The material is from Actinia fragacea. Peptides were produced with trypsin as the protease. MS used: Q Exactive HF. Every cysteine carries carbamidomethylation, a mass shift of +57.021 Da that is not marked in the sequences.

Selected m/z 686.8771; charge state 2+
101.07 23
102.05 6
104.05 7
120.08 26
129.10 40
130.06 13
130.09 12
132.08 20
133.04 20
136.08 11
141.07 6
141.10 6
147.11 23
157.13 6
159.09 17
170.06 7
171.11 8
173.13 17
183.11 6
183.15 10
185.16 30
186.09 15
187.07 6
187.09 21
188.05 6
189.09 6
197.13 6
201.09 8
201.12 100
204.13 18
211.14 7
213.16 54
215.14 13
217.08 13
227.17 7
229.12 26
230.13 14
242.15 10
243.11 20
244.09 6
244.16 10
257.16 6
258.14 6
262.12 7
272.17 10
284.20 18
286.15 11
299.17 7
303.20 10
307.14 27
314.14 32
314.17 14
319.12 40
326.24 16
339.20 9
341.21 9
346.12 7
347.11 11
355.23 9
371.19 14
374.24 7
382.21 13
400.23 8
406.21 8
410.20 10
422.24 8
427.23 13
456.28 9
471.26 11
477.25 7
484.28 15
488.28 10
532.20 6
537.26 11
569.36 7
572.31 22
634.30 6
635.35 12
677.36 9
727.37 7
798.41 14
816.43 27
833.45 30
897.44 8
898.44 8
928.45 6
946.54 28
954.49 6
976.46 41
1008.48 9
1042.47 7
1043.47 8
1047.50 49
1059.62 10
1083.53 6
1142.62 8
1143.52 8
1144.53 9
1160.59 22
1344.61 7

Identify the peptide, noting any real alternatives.
VLLACMLTAQPR (prob. 0.99)

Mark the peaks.
immonium Q (101.07), immonium M (104.05), immonium C(cam) (133.04), a2 (185.16), b2 (213.16), y2 (272.17), b3 (326.24), y3 (400.23), y4 (471.26), y5 (572.31), y7 (816.43), y8 (976.46), y9 (1047.50), y10 (1160.59)

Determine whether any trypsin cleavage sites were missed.
None were missed.